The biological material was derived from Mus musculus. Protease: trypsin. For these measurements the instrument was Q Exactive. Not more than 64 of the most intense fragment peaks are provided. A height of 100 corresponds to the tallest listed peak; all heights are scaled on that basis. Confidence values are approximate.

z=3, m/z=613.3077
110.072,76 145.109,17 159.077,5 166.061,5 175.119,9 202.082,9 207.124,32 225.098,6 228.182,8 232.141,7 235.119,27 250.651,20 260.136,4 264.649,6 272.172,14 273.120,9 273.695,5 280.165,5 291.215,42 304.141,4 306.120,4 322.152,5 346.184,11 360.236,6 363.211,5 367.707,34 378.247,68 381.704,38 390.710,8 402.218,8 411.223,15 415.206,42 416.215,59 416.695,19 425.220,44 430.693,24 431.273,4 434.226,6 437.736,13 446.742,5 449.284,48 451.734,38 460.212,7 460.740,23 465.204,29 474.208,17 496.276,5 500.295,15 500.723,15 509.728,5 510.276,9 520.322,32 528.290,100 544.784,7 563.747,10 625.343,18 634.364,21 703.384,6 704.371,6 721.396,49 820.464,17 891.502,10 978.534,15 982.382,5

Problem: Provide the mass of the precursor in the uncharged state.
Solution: 1836.901 Da [(m/z − 1.00728) × 3].

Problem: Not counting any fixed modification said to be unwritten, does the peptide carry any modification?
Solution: Yes, modified as follows: an iTRAQ 4-plex tag on the N-terminus, phosphorylation on S3 and an iTRAQ 4-plex tag on K15.

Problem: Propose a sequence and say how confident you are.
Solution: [+144.1021]-SNS[+79.9663]LPHSAVSNAASK[+144.1021]
Reliability: 99%

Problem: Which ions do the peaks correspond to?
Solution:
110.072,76 [Imm-H] 145.109,17 [tag ion] 159.077,5 [internal SA] 166.061,5 [?] 175.119,9 [?] 202.082,9 [internal SN] 207.124,32 [internal PH-CO] 225.098,6 [internal HS] 228.182,8 [?] 232.141,7 [b1] 235.119,27 [internal PH] 250.651,20 [?] 260.136,4 [?] 264.649,6 [?] 272.172,14 [?] 273.120,9 [internal SNA] 273.695,5 [?] 280.165,5 [?] 291.215,42 [y1] 304.141,4 [internal PHS-H2O] 306.120,4 [?] 322.152,5 [internal PHS] 346.184,11 [b2] 360.236,6 [y2-H2O] 363.211,5 [?] 367.707,34 [?] 378.247,68 [y2] 381.704,38 [b6-H3PO4 2+] 390.710,8 [?] 402.218,8 [y7-NH3 2+] 411.223,15 [?] 415.206,42 [b3-H3PO4] 416.215,59 [?] 416.695,19 [?] 425.220,44 [b7-H3PO4 2+] 430.693,24 [b6 2+] 431.273,4 [y3-H2O] 434.226,6 [?] 437.736,13 [y8-NH3 2+] 446.742,5 [?] 449.284,48 [y3] 451.734,38 [?] 460.212,7 [?] 460.740,23 [b8-H3PO4 2+] 465.204,29 [b7-H2O 2+] 474.208,17 [b7 2+] 496.276,5 [?] 500.295,15 [?] 500.723,15 [b8-H2O 2+] 509.728,5 [b8 2+] 510.276,9 [b9-H3PO4 2+] 520.322,32 [y4] 528.290,100 [b4-H3PO4] 544.784,7 [?] 563.747,10 [?] 625.343,18 [b5-H3PO4] 634.364,21 [y5] 703.384,6 [y6-H2O] 704.371,6 [y6-NH3] 721.396,49 [y6] 820.464,17 [y7] 891.502,10 [y8] 978.534,15 [y9] 982.382,5 [?]

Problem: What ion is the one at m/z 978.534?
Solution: What appears at m/z 978.534 is y9, namely the last 9 residues (SAVSNAASK), charge 1+.

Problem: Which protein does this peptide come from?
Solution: WD repeat-containing protein 20 (Wdr20, Q9D5R2), residues 430 to 444; it is shared, with other genes numbering 1.